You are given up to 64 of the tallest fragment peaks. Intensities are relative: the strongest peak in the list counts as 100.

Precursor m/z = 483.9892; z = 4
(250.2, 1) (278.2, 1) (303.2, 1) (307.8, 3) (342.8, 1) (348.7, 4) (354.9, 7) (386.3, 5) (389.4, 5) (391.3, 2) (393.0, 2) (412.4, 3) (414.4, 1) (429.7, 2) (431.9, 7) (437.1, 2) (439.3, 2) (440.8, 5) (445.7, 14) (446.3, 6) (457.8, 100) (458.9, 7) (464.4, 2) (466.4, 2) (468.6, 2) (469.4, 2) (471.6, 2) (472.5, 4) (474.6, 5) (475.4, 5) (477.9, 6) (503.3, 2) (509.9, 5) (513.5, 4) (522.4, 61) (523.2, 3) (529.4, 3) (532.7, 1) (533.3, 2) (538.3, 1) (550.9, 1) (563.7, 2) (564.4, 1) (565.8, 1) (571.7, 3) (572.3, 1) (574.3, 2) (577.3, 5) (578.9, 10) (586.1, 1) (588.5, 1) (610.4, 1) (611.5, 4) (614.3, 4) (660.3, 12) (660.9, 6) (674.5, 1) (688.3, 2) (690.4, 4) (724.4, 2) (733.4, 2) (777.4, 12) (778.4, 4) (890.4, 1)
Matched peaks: 522.4 = y9^2, 578.9 = y10^2 +I, 660.3 = y11^2 +Y, 614.3 = b5, 777.4 = b6 +Y, 445.7 = b7^2 +I, 509.9 = b8^2 +Q, 457.8 = y8^2 or y4, 778.4 = b6 isotope
Call: KEDLQYIQGERDPEGR (highly likely, 90%)
Modifications: none
Formula: C81H129N25O30
Calculated monoisotopic mass: 1931.9337 Da
Precursor error: -3.1 ppm
Explained intensity: 59%
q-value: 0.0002
Protein: Uncharacterized protein (CGI_10017178, K1QFW9)
Organism: Magallana gigas
Neutral mass: 1931.928 Da
Order not fixed by the main ion series: K1-Q5, G9-R16

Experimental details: The analysed material came from Magallana gigas. Recorded for this sample: material: gill mitochondria; extract: phosphoprotein-enriched mitochondrial proteins. Peptides were generated by digestion with trypsin. Fragment masses are of low resolution, good to about 0.5 m/z.